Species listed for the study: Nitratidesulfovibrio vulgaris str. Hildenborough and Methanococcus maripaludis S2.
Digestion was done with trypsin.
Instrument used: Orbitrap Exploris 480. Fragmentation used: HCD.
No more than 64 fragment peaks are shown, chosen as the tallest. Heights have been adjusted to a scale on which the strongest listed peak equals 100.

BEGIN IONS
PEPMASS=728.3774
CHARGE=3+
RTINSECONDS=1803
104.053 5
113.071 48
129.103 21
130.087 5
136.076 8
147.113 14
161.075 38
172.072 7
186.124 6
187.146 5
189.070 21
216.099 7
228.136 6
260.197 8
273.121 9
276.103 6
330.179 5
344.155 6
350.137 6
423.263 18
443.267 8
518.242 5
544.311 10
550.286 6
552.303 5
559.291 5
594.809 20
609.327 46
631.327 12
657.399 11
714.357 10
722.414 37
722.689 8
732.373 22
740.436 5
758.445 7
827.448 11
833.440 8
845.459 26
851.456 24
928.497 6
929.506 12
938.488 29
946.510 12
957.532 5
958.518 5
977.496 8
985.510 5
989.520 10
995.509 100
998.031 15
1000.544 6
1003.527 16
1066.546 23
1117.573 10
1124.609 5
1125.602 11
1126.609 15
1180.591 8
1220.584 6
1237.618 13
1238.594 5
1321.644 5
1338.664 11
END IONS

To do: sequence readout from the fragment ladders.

The precursor m/z of 728.3774 at charge 3+ translates to a neutral mass of 2182.110 Da.

In the y series, reading runs from the C-terminus and begins at water plus a proton (19.018):
y1 147.113: +128.095 = K
y2 260.197: +113.084 = L/I
y3 423.263: +163.066 = Y
y4 552.303: +129.040 = E
y5 609.327: +57.024 = G
y6 722.414: +113.087 = L/I
y7 851.456: +129.042 = E
y8 938.488: +87.032 = S
y9 995.509: +57.021 = G
y10 1066.546: +71.037 = A
y11 1180.591: +114.045 = N
y12 1237.618: +57.027 = G
y13 1338.664: +101.046 = T
End of the y ladder to MH+: 844.45 = residues not identified by this step

b ions read from the N-terminal end; the starting point is a proton (1.007):
b2 189.070: +188.063 = a gap, perhaps G + M, or S + T
b3 276.103: +87.033 = S
b? 518.242: +242.139 = a gap, perhaps E + L/I, or K + N
b? 631.327: +113.085 = L/I
b? 732.373: +101.046 = T
b? 845.459: +113.086 = L/I
b? 946.510: +101.051 = T
b? 1003.527: +57.017 = G
b? 1117.573: +114.046 = N

From these steps alone: [188.063 Da]S[242.139 Da]LTLTGNAGSELGEYLK. Mass does not tell L from I, so L stands for either.

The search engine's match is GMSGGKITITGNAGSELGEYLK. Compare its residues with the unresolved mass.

- GM: calculated 188.062, observed 188.063
- GGK: calculated 242.138, observed 242.139
The whole peptide comes to 2182.094 Da, against 2182.110 measured.

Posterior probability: 0.99
Fragment assignments: 104.05 is imm M | 129.10 is y1-H2O | 130.09 is y1-NH3 | 136.08 is imm Y | 147.11 is y1 | 161.08 is a2 | 172.07 is internal GN | 186.12 is internal GK | 189.07 is b2 | 216.10 is internal AGS | 260.20 is y2 | 273.12 is internal TGN | 276.10 is b3 | 330.18 is internal SGGK | 344.16 is internal TGNA | 350.14 is internal GEY | 423.26 is y3 | 518.24 is b6 | 550.29 is b12-H2O²⁺ | 552.30 is y4 | 559.29 is b12²⁺ | 594.81 is b13²⁺ | 609.33 is y5 | 631.33 is b7 | 714.36 is b8-H2O | 722.41 is y6 | 732.37 is b8 | 827.45 is b9-H2O | 833.44 is y16²⁺ | 845.46 is b9 | 851.46 is y7 | 928.50 is b10-H2O | 938.49 is y8 | 946.51 is b10 | 977.50 is y9-H2O | 985.51 is b11-H2O | 989.52 is y20-NH3²⁺ | 995.51 is y9 | 998.03 is y20²⁺ | 1003.53 is b11 | 1066.55 is y10 | 1117.57 is b12 | 1180.59 is y11 | 1220.58 is y12-NH3 | 1237.62 is y12 | 1321.64 is y13-NH3 | 1338.66 is y13